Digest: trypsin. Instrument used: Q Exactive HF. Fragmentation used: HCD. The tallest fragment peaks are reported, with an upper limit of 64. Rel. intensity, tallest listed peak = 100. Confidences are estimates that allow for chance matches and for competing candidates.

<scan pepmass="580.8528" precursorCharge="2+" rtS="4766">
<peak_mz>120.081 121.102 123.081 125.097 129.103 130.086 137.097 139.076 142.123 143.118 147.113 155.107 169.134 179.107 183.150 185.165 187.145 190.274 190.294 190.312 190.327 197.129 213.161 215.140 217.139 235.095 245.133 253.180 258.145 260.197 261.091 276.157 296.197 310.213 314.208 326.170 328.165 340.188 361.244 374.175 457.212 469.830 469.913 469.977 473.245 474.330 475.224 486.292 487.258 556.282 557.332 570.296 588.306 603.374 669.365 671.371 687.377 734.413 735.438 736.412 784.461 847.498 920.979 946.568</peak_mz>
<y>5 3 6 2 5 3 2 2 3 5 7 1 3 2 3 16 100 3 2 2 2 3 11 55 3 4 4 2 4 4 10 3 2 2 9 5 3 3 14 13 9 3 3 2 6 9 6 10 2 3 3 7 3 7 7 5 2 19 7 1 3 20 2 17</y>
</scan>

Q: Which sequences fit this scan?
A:
- TLVLMEITIK	99%

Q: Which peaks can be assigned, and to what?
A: y_1 147.113, y_2 260.197, y_3 361.244, y_4 474.330, y_5 603.374, y_6 734.413, y_7 847.498, y_8 946.568, b_2 215.140, b_3 314.208, b_6 687.377, y_1-18 129.103, y_1-17 130.086, b_2-18 197.129, b_3-18 296.197, b_6-18 669.365, a_2 187.145, internal LV-28 185.165, internal LV 213.161, internal LM-28 217.139, internal LM 245.133, internal ME 261.091, internal LME 374.175, internal VLME 473.245, internal MEIT 475.224, internal LMEI 487.258

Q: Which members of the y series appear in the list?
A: y1, y2, y3, y4, y5, y6, y7 and y8.

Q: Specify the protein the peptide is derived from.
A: Telomere-associated protein RIF1 (RIF1, Q5UIP0), residues 548 to 557.

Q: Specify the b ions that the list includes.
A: b2, b3 and b6.